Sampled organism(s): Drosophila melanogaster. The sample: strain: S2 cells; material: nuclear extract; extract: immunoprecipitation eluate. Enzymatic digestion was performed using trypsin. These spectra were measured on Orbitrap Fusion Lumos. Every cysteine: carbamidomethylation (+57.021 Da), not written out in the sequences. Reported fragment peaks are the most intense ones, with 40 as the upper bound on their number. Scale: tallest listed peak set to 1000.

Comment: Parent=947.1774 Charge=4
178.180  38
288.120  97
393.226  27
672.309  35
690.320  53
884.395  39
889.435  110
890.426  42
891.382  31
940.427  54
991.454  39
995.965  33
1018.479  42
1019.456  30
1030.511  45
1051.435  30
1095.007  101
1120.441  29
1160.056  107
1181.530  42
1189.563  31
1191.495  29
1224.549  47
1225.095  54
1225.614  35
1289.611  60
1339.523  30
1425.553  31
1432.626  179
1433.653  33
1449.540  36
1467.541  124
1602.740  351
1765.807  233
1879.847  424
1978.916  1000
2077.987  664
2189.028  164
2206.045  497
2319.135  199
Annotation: y3 at 393.226 | y7 at 889.435 | y8 at 1018.479 | y9 at 1181.530 | y12 at 1432.626 | y14 at 1602.740 | y15 at 1765.807 | y16 at 1879.847 | y16^2+ at 940.427 | y17 at 1978.916 | y18 at 2077.987 | y19 at 2206.045 | y20 at 2319.135 | y20^2+ at 1160.056 | b3 at 288.120 | b7 at 690.320 | b14 at 1467.541 | y18-H2O^2+ at 1030.511 | y19-NH3 at 2189.028 | y19-NH3^2+ at 1095.007 | b7-H2O at 672.309 | b11-H2O at 1120.441 | b14-H2O at 1449.540
Assignment: TADMTGLDMDSAEELQVVNYGIGGHYEPHFDFAR
Match probability: 0.90
Molecular formula: C165H241N43O56S2; Calculated monoisotopic mass: 3784.6774 Da; Mass error: +0.8 ppm; Matched intensity: 88%; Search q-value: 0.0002; Protein match: procollagen-proline 4-dioxygenase (PH4alphaEFB, Q9VA69); Location: 412-445